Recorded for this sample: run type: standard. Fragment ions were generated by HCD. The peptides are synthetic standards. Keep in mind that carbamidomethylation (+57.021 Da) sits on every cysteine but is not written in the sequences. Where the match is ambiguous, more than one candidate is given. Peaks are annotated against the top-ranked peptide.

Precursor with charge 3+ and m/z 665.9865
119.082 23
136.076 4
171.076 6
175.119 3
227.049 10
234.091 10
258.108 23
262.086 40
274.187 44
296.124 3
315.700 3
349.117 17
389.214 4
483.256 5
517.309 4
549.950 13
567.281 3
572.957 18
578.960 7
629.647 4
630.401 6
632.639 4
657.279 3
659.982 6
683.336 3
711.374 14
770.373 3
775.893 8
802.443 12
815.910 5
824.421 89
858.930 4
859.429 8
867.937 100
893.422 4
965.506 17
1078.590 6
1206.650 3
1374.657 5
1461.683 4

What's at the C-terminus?
Arginine [R].

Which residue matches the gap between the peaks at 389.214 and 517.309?
Subtraction gives 128.095, which matches the residue mass of lysine (K) (128.095).

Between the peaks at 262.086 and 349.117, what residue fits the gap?
The separation is 87.031, consistent with serine (S) at residue mass 87.032.

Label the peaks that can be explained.
| m/z | ion |
|---|---|
| 175.119 | y_1 +R |
| 274.187 | y_2 +V |
| 389.214 | y_3 +D |
| 517.309 | y_4 +K |
| 315.700 | y_5²⁺ +I |
| 802.443 | y_7 +GD |
| 965.506 | y_8 +Y |
| 483.256 | y_8²⁺ |
| 1078.590 | y_9 +I |
| 1206.650 | y_10 +Q |
| 711.374 | y_12²⁺ +SQ |
| 775.893 | y_13²⁺ +E |
| 824.421 | y_14²⁺ +P |
| 549.950 | y_14³⁺ |
| 867.937 | y_15²⁺ +S |
| 578.960 | y_15³⁺ |
| 262.086 | b_2 +TC |
| 349.117 | b_3 +S |
| 815.910 | y_14-NH3²⁺ |
| 858.930 | y_15-H2O²⁺ |
| 859.429 | y_15-NH3²⁺ |
| 234.091 | a_2 |
| 659.982 | parent-H2O³⁺ |
| 683.336 | internal PESQQI |
| 136.076 | imm Y |

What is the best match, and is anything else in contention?
- TCSPESQQIYGDIKDVR (99%)